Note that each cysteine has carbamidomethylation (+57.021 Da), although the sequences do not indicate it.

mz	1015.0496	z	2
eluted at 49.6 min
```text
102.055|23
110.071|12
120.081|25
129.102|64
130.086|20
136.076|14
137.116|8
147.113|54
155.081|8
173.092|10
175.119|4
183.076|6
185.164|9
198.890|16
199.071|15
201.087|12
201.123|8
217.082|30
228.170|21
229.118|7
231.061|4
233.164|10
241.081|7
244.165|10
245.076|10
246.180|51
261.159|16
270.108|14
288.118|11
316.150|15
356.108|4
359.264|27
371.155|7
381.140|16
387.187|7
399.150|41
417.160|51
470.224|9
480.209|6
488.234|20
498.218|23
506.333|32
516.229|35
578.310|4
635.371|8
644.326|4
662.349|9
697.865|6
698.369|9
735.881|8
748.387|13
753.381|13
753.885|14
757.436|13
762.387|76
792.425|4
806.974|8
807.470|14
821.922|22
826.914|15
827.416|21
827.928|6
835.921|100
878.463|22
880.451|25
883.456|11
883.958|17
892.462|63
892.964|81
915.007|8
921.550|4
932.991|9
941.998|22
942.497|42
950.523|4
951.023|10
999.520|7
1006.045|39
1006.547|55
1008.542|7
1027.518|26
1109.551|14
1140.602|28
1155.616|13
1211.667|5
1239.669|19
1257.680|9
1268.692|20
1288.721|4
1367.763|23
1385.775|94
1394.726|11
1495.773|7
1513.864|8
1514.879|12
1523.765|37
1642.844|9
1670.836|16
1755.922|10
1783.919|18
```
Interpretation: EASEVKPPRDITAEFLVK
Match confidence: near certain
Mods: none
Elemental formula: C91H149N23O29
Calculated mass: 2028.0892 Da
Matched intensity: 80%
Bond coverage: 14 of 17
Protein's organism: Homo sapiens
Interpreted peaks:
ion	m/z
a1	102.055
imm(F)	120.081
y1-H2O	129.102
y1-NH3	130.086
y1	147.113
a2	173.092
b2-H2O	183.076
internal-SE-H2O	199.071
b2	201.087
internal-EV-CO	201.123
internal-SE	217.082
y2-H2O	228.170
internal-EV	229.118
internal-FL-CO	233.164
y2	246.180
internal-FL	261.159
b3-H2O	270.108
b3	288.118
internal-SEV	316.150
y3	359.264
internal-ASEV	387.187
b4-H2O	399.150
b4	417.160
a5	488.234
b5-H2O	498.218
y4	506.333
b5	516.229
y5	635.371
b6	644.326
b12²⁺	662.349
b13²⁺	697.865
b13²⁺ isotope	698.369
b14-H2O²⁺	753.381
b14-H2O²⁺ isotope	753.885
y13²⁺	757.436
b14²⁺	762.387
y14²⁺	806.974
y14²⁺ isotope	807.470
b15-H2O²⁺	826.914
b15-H2O²⁺ isotope	827.416
b15²⁺	835.921
b16-H2O²⁺	883.456
b16-H2O²⁺ isotope	883.958
b16²⁺	892.462
b16²⁺ isotope	892.964
y16²⁺	915.007
b17-H2O²⁺	932.991
b17²⁺	941.998
b17²⁺ isotope	942.497
y17²⁺	950.523
precursor-H2O²⁺	1006.045
precursor-H2O²⁺ isotope	1006.547
b10	1109.551
y11	1288.721
y12-H2O	1367.763
y12	1385.775
b13	1394.726
a14	1495.773
y13	1513.864
y13 isotope	1514.879
b14	1523.765
a15	1642.844
b15	1670.836
a16	1755.922
b16	1783.919

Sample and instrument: This one is from Homo sapiens. Recorded for this sample: strain: HEK293; material: cells; extract: total proteome; method: SILAC labelling; fraction: 03. Peptides were generated by digestion with trypsin. Tandem mass spectra were obtained by HCD.